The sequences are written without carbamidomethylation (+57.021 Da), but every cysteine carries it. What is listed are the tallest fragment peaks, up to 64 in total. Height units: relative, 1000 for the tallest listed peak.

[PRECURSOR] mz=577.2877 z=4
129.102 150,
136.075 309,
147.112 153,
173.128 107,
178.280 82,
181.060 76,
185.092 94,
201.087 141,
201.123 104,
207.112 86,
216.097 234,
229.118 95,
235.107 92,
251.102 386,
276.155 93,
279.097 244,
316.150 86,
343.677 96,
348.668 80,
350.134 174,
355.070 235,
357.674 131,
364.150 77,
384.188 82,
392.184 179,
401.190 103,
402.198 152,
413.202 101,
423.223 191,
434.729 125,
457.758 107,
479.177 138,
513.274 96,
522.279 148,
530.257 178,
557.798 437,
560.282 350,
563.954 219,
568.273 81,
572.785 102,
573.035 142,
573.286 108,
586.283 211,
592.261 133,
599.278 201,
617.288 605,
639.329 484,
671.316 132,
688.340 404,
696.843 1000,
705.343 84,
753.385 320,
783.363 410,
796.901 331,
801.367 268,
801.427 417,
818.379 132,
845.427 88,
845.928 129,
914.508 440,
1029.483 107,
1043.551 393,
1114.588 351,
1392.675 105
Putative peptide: SQKADSPSIDYAELLQHFEK
Chance of being right: 99%
Monoisotopic mass: 2305.1226 Da | Precursor error: -0.4 ppm | Bond coverage: 16 of 19 | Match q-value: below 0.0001 | Protein's organism: Homo sapiens | Observed mass: 2305.122 Da
Fragment annotation:
129.10	y1-H2O
136.08	imm(Y)
147.11	y1
173.13	int(SI-CO)
185.09	int(SP)
201.09	int(AE)
201.12	int(SI)
207.11	int(YA-CO)
216.10	b2
229.12	int(ID)
235.11	int(YA)
251.10	int(DY-CO)
276.16	y2
279.10	int(DY)
316.15	int(SID)
348.67	b7-H2O++
350.13	int(DYA)
357.67	b7++
364.15	int(YAE)
392.18	b8-H2O++
401.19	b8++
402.20	int(KADS)
413.20	int(PSID)
423.22	y3
457.76	y7++
479.18	int(DYAE)
513.27	y8-H2O++
522.28	y8++
530.26	b5
557.80	y9++
560.28	y4
563.95	y14+++
572.79	prec-H2O++++
573.04	prec-NH3++++
573.29	prec-NH3++++ 13C
599.28	b6-H2O
617.29	b6
639.33	y10++
671.32	y5-NH3
688.34	y5
696.84	y11++
753.39	y12++
783.36	b8-H2O
796.90	y13++
801.37	b8
801.43	y6
845.43	y14++
845.93	y14++ 13C
914.51	y7
1029.48	b10
1043.55	y8
1114.59	y9
1392.68	y11

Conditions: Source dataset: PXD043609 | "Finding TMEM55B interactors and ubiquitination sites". The material is from Homo sapiens. The study asks how the lysosomal protein TMEM55B coordinates cellular responses to oxidative stress. GFP-tagged TMEM55B (wild type or the PPXY-motif mutant P66A) was immunoprecipitated from U2OS cells treated with or without sodium arsenite, and the interactors and ubiquitination sites of TMEM55B were identified by mass spectrometry. Experimental condition: strain: U2OS; material: cells; genotype: overexpression of TMEM55B-GFP; extract: GFP immunoprecipitation, gel bands. Protease for the digest: trypsin. The spectra come from Orbitrap Fusion Lumos, and fragmentation was by HCD.